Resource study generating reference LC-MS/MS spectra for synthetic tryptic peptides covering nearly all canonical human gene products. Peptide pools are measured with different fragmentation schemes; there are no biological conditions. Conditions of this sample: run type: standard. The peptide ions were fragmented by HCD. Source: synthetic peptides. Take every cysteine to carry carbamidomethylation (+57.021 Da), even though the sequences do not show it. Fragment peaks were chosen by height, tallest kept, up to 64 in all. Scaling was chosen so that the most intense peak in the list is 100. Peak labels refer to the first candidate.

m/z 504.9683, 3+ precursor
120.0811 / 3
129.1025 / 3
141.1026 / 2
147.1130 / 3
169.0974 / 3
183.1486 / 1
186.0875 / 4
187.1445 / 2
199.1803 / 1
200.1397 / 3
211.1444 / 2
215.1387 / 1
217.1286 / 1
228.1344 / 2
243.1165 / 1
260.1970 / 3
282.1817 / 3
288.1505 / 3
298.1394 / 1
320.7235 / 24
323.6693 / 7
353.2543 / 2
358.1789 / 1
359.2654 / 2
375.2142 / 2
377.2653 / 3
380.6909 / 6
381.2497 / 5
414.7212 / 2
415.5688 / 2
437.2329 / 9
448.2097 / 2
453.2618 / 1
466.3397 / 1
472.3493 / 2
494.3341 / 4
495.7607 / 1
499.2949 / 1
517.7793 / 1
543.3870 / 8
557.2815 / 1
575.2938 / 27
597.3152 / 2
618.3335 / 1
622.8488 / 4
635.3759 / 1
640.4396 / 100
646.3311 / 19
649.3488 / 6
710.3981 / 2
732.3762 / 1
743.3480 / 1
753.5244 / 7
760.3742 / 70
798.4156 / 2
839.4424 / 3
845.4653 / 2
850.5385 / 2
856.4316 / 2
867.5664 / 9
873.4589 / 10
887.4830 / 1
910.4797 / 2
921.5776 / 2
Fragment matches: 147.1130: y1 +K | 260.1970: y2 +L | 359.2654: y3 +V | 472.3493: y4 +L | 543.3870: y5 +A | 640.4396: y6 +P | 320.7235: y6(2+) | 753.5244: y7 +L | 377.2653: y7(2+) | 867.5664: y8 +N | 375.2142: b3 +RAF | 575.2938: b5 +EA | 288.1505: b5(2+) | 646.3311: b6 +A | 323.6693: b6(2+) | 760.3742: b7 +N | 380.6909: b7(2+) | 873.4589: b8 +L | 437.2329: b8(2+) | 129.1025: y1-H2O | 850.5385: y8-NH3 | 921.5776: y9-NH3 | 557.2815: b5-H2O | 743.3480: b7-NH3 | 856.4316: b8-NH3 | 618.3335: a6 | 732.3762: a7 | 845.4653: a8 | 499.2949: precursor-NH3(3+) | 141.1026: PA-CO internal | 169.0974: PA internal | 183.1486: LP-CO internal | 186.0875: AN internal | 200.1397: NL-CO internal | 211.1444: LP internal | 228.1344: NL internal | 282.1817: LPA internal | 381.2497: PALV internal | 494.3341: PALVL internal | 120.0811: immonium F
Candidate: RAFEAANLPALVLK - confident, 99%
Modified residues: none
Precursor error: +0.4 ppm
Observed mass: 1511.883 Da
Order taken from the database: R1-F3, E4-A5